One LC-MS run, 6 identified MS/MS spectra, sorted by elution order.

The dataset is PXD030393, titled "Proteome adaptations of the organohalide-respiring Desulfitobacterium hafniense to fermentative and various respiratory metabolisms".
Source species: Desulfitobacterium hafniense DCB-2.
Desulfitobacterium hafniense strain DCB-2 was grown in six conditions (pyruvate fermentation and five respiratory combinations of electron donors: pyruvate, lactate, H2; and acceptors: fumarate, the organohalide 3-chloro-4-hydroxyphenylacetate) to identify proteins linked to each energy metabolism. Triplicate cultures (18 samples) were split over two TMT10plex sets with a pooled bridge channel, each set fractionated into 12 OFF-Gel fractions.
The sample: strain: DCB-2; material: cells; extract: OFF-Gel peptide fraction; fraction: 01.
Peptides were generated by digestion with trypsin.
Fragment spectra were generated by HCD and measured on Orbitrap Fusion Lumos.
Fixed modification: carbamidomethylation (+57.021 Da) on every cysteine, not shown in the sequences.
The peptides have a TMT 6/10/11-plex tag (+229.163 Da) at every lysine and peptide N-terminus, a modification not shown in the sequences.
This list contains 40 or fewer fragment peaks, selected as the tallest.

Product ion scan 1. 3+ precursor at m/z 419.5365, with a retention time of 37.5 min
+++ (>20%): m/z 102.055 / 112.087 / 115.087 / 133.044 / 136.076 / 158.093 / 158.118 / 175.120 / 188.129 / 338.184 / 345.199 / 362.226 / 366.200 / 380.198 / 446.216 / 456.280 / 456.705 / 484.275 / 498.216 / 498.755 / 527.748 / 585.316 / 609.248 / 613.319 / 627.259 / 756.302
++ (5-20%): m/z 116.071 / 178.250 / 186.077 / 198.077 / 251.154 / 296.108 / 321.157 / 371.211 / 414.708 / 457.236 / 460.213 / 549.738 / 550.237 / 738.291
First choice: DREECYR, 99%
Explained peaks:
136.076,immonium Y
175.120,y1
498.216,y3
338.184,y2
380.198,b4^2+
345.199,b1
484.275,b2-NH3
102.055,immonium E
627.259,y4
756.302,y5
158.093,y1-NH3
133.044,immonium C(cam)
112.087,immonium R-NH3
456.705,y6^2+
609.248,y4-H2O
613.319,b3-NH3
251.154,b2^2+
321.157,y2-NH3
738.291,y5-H2O
460.213,b5^2+

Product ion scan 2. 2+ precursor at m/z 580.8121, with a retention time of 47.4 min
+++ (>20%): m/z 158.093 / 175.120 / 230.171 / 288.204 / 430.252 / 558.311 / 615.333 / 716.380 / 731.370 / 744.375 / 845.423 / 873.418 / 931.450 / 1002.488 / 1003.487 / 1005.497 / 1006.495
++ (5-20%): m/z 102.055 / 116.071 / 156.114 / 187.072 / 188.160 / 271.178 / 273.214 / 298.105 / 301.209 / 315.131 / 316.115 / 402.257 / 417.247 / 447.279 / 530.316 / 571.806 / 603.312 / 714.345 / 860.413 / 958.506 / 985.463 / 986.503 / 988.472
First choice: AEQGEEIR, 99%
Explained peaks:
873.418,b6
288.204,y2
744.375,b5
175.120,y1
230.171,cleaved tag
845.423,a6
430.252,b2
615.333,b4
716.380,a5
558.311,b3
731.370,y6
158.093,y1-NH3
301.209,b1
860.413,y7
271.178,y2-NH3
417.247,y3
273.214,a1
102.055,immonium E
603.312,y5
402.257,a2
187.072,internal GE
298.105,internal GEE-H2O
316.115,internal GEE
530.316,a3
714.345,y6-NH3
571.806,precursor-H2O^2+
958.506,a7
986.503,b7
315.131,internal EQG

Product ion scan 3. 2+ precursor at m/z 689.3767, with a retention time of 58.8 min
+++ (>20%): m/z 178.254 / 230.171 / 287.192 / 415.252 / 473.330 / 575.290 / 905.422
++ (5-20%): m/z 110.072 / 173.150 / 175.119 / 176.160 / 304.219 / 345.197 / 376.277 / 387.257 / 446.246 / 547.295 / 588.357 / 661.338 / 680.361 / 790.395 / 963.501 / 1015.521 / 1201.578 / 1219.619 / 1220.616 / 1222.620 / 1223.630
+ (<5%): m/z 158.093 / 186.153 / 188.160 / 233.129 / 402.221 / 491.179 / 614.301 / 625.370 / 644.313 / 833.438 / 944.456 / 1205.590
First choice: GQPYDDPK, 98%
Explained peaks:
473.330,y2
905.422,b6
230.171,cleaved tag
415.252,b2
287.192,b1
790.395,b5
387.257,a2
376.277,y1
963.501,y6
588.357,y3
491.179,internal PYDD

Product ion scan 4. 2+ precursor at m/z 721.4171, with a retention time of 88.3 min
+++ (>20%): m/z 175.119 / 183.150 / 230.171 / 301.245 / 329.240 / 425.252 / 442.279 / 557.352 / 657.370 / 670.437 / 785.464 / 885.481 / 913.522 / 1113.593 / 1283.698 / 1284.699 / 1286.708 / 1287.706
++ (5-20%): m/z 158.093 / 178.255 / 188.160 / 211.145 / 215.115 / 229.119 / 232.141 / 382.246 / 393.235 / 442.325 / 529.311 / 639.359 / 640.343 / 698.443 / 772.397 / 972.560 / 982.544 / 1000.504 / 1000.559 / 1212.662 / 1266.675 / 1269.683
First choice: VIDIDQSPIGR, 99%
Explained peaks:
230.171,cleaved tag
657.370,y6
557.352,b3
785.464,b5
885.481,y8
329.240,b1
1113.593,y10
301.245,a1
175.119,y1
425.252,y4-NH3
183.150,internal PI-CO
913.522,b6
670.437,b4
442.279,y4
1000.559,b7
1000.504,y9
442.325,b2
982.544,b7-H2O
640.343,y6-NH3
639.359,y6-H2O
529.311,y5
772.397,y7
211.145,internal PI
229.119,internal ID
158.093,y1-NH3
215.115,y2-NH3
972.560,a7
232.141,y2

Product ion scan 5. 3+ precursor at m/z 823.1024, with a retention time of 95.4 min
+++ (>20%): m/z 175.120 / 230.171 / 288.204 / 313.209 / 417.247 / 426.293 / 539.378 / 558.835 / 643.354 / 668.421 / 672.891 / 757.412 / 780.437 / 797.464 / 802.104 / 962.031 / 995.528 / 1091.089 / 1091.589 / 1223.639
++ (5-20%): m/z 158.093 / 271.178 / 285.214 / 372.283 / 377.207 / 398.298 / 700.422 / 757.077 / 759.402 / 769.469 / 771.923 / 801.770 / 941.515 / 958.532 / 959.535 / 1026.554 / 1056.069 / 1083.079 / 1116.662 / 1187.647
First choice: M[+15.9949]LLEEM[+15.9949]DLDKLNDELR, 90%
Explained peaks:
230.171,cleaved tag
288.204,y2
417.247,y3
558.835,y7^2+
175.120,y1
672.891,y9^2+
668.421,b4-CH4SO
426.293,b2-CH4SO
539.378,b3-CH4SO
797.464,b5-CH4SO
802.104,precursor-CH4SO^3+ 13C
700.422,internal DKLN
377.207,b1
158.093,y1-NH3
759.402,y6
1116.662,y7
271.178,y2-NH3
801.770,precursor-CH4SO^3+

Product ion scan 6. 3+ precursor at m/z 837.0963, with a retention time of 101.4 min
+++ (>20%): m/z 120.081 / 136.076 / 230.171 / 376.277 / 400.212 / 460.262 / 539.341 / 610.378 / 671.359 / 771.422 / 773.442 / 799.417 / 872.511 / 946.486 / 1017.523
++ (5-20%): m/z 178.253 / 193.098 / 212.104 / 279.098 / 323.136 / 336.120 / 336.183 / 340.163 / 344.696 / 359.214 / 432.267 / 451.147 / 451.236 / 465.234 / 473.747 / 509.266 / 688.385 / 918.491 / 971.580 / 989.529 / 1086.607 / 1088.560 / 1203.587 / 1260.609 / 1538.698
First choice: ETPNQFAADGYDVVYAYK, 99%
Explained peaks:
799.417,b5
773.442,y4
539.341,y2
460.262,b2
610.378,y3
376.277,y1
1017.523,b7
136.076,immonium Y
946.486,b6
120.081,immonium F
872.511,y5
671.359,b4
230.171,cleaved tag
771.422,a5
1088.560,b8
336.120,internal DGY
1203.587,b9
359.214,b1
918.491,a6
1260.609,b10
451.147,internal DGYD
212.104,internal PN
279.098,internal YD
1538.698,b12
1086.607,y7
340.163,internal PNQ
432.267,a2
989.529,a7
971.580,y6